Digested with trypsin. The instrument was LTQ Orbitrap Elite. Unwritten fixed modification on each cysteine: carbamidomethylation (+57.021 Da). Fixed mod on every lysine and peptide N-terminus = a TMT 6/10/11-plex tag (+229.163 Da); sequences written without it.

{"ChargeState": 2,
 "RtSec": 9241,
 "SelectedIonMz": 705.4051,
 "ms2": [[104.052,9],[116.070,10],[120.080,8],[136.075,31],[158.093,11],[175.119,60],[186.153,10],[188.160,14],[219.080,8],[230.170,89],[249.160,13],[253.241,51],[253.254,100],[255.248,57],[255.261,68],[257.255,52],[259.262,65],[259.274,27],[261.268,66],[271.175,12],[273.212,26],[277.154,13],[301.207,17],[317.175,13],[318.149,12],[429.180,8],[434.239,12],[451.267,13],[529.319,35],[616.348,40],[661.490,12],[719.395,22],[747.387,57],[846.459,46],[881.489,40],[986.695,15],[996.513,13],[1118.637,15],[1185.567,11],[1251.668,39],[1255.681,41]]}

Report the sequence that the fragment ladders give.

The precursor's neutral mass is 1408.796 Da, given m/z 705.4051 and charge 2+.

y ladder, read from the C-terminal end, beginning with water plus a proton (19.018):
y1 175.119: +156.101 = R
y3 451.267: +276.148 = a gap, perhaps L/I + Y
y ion 881.489: +430.222 = a gap, not read here
y ion 996.513: +115.024 = D
Whole peptide (MH+) minus the last y ion: 413.29 = a gap, perhaps A + L/I, after taking off the terminal +229.16

The b-ion series, read from the N-terminus, with a start of 1.007 (one proton):
b1 301.207: +300.200 = A with the terminal +229.16
b3 529.319: +228.112 = a gap, perhaps D + L/I, or E + V, or M + P
b4 616.348: +87.029 = S
b5 747.387: +131.039 = M
b6 846.459: +99.072 = V

The complement of y 996.513 lies 113.09 from b 301.207: L/I
The complement of y 451.267 lies 113.08 from b 846.459: L/I

So far the sequence reads ALDSMVL[gap 276.148]R, with masses in place of the unread parts. Leu and Ile weigh the same, so both are written L.

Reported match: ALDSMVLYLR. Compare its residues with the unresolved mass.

276.148 Da is YL, whose residues add up to 276.147.
Total: 1408.795 Da calculated, 1408.796 Da from the precursor.

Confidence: secure
Marked peaks:
tag ion	230.170
y1	175.119
b5	747.387
b6	846.459
b4	616.348
y7	881.489
b3	529.319
immonium Y	136.075
a1	273.212
a5	719.395
b1	301.207
y3	451.267
y8	996.513
y2-NH3	271.175
y3-NH3	434.239
internal SMV	318.149
y1-NH3	158.093
immonium M	104.052